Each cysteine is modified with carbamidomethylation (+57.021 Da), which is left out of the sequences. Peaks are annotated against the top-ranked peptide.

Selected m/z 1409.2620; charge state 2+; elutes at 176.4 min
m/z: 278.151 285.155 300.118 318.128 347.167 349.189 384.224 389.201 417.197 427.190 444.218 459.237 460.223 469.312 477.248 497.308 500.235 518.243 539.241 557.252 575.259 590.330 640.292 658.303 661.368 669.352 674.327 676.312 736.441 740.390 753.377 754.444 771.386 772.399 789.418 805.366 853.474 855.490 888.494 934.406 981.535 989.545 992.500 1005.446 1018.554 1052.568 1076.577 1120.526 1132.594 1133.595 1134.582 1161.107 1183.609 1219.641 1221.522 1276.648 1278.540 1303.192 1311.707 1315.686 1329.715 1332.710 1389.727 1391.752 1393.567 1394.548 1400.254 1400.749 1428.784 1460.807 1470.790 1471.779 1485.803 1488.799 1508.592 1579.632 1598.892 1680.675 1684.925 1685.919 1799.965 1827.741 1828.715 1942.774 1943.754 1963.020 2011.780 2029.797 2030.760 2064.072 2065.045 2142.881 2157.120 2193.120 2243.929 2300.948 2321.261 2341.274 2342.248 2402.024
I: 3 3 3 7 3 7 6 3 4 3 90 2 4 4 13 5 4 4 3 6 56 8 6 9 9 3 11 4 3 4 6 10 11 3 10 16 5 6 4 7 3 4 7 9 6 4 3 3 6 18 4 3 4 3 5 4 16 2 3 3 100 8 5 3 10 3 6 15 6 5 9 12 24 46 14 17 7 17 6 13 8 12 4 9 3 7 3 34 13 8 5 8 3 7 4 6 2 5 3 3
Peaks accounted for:
1329.715: y13
1488.799: b14
1485.803: y15
1133.595: y11
1400.749: prec-NH3++
1685.919: y17
477.248: y4
1471.779: b14-NH3
754.444: b7
789.418: y7
661.368: y6
1470.790: b14-H2O
1799.965: y18
1332.710: b12
590.330: y5
2064.072: y20
349.189: y3
2193.120: y21
1963.020: y19
1598.892: y16
1400.254: prec-H2O++
384.224: b4
1684.925: b16
1018.554: b9
855.490: b8
1428.784: y14
1132.594: b10
497.308: b5
1460.807: a14
2341.274: b23
1389.727: b13
469.312: a5
460.223: y4-NH3
888.494: y8
989.545: y9
772.399: y7-NH3
1315.686: b12-NH3
1219.641: b11
285.155: int LNG
1311.707: y13-H2O
1161.107: y22++
1076.577: y10
736.441: b7-H2O
278.151: y2
459.237: y4-H2O
1303.192: y25++
Sequence: VLNGLKETYNSLGVPVGSTVQAIQAMK (near certain, 99%)
Formula: C124H209N33O39S | Calculated monoisotopic mass: 2816.5106 Da | Matched intensity: 47% | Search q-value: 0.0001

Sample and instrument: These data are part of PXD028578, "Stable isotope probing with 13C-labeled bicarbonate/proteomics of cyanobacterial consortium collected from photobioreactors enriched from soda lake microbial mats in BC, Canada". Stable isotope probing with 13C-bicarbonate combined with metaproteomics was used to follow carbon transfer from the cyanobacterium Candidatus Phormidium alkaliphilum to heterotrophic members of an alkaliphilic soda-lake consortium. Cultures from a stirred photobioreactor received 2% 13C bicarbonate under a 16:8 h light:dark cycle. Samples were taken initially and at the end of each day and night over two days. Cell pellets lysed in SDT buffer with bead beating and heating; FASP tryptic digestion; nanoLC on 50 cm PepMap C18 column, 260 min gradient, Q Exactive Plus Orbitrap; 13C/12C of peptides by Calis-p. The sample: organism: cyanobacterial consortium (Candidatus Phormidium alkaliphilum with heterotrophic bacteria); material: cell pellet; treatment: 13C-bicarbonate (2% 13C); setting: stirred photobioreactor, 16:8 h light:dark. The digestion used trypsin. Peptides were fragmented with HCD.